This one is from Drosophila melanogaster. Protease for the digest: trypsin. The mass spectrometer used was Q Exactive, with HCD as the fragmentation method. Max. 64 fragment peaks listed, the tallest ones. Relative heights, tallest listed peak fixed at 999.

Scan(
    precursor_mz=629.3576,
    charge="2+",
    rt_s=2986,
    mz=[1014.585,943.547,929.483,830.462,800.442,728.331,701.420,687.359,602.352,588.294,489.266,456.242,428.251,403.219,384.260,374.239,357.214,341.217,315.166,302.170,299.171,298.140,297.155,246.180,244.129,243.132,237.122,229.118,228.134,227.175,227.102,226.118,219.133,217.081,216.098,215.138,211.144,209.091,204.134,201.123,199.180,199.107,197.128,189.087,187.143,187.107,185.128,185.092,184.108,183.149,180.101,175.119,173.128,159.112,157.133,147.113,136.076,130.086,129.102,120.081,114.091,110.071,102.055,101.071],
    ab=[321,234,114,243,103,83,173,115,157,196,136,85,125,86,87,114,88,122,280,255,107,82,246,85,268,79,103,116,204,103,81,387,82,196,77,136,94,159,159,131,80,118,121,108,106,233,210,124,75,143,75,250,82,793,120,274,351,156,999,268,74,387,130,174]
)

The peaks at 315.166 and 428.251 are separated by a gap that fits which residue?
Measured gap 113.085 versus residue mass 113.084: a match to leucine or isoleucine (L/I).

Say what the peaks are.
ion	m/z
y1 +K	147.113
y2 +V	246.180
y3 +Q	374.239
y4 +D	489.266
y5 +L	602.352
y6 +V	701.420
y7 +E	830.462
y8 +L	943.547
y9 +A	1014.585
b2 +DK	244.129
b3 +A	315.166
b4 +L	428.251
y1-H2O	129.102
y1-NH3	130.086
y3-NH3	357.214
b2-H2O	226.118
b2-NH3	227.102
b3-H2O	297.155
b3-NH3	298.140
internal VLDQ	456.242
imm(Q)	101.071
imm(E)	102.055

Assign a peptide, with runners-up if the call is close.
DKALEVLDQVK, probability 0.99

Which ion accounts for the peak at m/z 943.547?
The ion observed at m/z 943.547 is y8. It represents the last 8 residues (LEVLDQVK), charge 1+.